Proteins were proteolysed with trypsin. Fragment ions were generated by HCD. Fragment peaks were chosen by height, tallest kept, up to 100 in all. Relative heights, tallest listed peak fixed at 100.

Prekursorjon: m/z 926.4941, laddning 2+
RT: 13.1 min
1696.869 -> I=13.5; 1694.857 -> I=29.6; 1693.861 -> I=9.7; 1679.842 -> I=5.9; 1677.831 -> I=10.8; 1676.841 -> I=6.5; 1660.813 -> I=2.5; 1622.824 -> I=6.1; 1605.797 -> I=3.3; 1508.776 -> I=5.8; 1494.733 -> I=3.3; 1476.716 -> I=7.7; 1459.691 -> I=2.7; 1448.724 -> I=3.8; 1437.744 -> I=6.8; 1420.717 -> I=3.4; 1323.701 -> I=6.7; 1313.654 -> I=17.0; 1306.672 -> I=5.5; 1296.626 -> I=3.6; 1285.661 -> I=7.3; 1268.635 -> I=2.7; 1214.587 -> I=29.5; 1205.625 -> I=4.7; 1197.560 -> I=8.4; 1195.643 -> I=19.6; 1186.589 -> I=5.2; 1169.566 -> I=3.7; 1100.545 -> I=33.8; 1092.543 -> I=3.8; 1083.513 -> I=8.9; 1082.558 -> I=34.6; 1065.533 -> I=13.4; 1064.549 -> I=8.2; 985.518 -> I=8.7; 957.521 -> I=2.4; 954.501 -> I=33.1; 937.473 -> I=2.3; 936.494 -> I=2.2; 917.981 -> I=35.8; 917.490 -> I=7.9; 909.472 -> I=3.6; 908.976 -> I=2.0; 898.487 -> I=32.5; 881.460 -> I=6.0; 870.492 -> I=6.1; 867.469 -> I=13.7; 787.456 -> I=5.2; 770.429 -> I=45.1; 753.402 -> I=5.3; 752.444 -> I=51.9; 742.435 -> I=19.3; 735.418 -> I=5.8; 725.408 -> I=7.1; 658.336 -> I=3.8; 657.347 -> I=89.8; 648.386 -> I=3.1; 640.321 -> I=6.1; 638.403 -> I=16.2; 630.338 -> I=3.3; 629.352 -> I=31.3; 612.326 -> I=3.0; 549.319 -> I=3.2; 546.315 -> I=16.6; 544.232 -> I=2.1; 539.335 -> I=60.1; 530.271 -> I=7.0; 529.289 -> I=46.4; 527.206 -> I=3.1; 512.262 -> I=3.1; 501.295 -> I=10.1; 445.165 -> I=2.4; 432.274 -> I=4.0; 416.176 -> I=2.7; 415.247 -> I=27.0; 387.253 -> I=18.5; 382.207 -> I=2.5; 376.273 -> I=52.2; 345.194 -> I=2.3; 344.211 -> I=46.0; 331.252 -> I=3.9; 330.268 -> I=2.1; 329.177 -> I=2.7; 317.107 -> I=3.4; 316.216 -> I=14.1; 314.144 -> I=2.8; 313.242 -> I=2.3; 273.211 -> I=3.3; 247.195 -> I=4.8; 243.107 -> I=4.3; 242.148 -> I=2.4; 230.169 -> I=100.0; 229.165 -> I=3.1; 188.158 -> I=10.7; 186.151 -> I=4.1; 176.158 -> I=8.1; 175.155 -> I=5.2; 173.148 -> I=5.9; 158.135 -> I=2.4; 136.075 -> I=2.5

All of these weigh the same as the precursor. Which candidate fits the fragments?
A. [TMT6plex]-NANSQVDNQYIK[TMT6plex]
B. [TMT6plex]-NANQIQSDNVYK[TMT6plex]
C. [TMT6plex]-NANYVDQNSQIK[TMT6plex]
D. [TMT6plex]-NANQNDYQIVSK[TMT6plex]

Choice B ([TMT6plex]-NANQIQSDNVYK[TMT6plex]).

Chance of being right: 0.99
Labelled peaks:
ion	m/z
y1	376.273
y2	539.335
y3	638.403
y4	752.444
y5	867.469
y6	954.501
y7	1082.558
y8	1195.643
y9	1323.701
y10	1437.744
y11	1508.776
b1	344.211
b2	415.247
b3	529.289
b4	657.347
b5	770.429
b6	898.487
b7	985.518
b8	1100.545
b9	1214.587
b10	1313.654
b11	1476.716
y4-17	735.418
y6-18	936.494
y6-17	937.473
y7-18	1064.549
y7-17	1065.533
y9-17	1306.672
y10-17	1420.717
b3-17	512.262
b4-17	640.321
b5-17	753.402
b6-17	881.460
b8-17	1083.513
b9-17	1197.560
b10-17	1296.626
b11-17	1459.691
a1	316.216
a2	387.253
a3	501.295
a4	629.352
a5	742.435
a6	870.492
a7	957.521
a9	1186.589
a10	1285.661
a11	1448.724
p-18(2+)	917.490
p-17(2+)	917.981
int QI	242.148
int NQ	243.107
int ANQ	314.144
int SDN	317.107
int IQS	329.177
int SDNV	416.176
int QSDN	445.165
Y immonium	136.075
intact tag	230.169